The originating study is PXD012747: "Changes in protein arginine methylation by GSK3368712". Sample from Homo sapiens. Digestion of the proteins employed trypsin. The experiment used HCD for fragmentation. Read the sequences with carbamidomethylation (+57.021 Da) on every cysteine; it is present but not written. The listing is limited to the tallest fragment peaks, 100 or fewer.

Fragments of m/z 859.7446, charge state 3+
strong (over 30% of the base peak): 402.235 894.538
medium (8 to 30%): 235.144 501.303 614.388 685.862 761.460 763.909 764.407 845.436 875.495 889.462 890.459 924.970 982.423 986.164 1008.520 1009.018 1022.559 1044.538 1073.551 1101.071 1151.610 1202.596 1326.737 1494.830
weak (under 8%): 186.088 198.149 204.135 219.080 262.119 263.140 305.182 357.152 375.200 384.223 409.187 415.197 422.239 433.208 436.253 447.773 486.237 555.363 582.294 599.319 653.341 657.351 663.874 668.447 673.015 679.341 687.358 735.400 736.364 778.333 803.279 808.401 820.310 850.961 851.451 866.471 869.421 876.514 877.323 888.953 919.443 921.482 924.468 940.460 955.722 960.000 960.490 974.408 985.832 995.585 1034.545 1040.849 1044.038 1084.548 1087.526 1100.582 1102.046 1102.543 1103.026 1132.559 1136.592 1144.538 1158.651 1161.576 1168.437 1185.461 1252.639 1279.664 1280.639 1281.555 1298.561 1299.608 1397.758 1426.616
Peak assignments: [(402.235, "y4"), (501.303, "y5"), (875.495, "y8"), (1151.610, "y10"), (614.388, "y6"), (1022.559, "y9"), (761.460, "y7"), (204.135, "y2"), (384.223, "y4-H2O"), (850.961, "y16++"), (186.088, "b2"), (1281.555, "b13-NH3"), (803.279, "b7-NH3"), (1279.664, "y11"), (820.310, "b7"), (1298.561, "b13"), (877.323, "b8"), (305.182, "y3"), (422.239, "internal PPGGL"), (1102.543, "y20-NH3++"), (409.187, "internal FNF"), (357.152, "b4"), (1168.437, "b12-NH3"), (375.200, "internal NFI"), (1426.616, "b14"), (1185.461, "b12"), (1102.046, "y20-H2O++")]
Suggested sequence: GQGNW(ox)NM(ox)GPPGGLQEFNFIVPTGK
Confidence: likely, 75%
Also possible: none close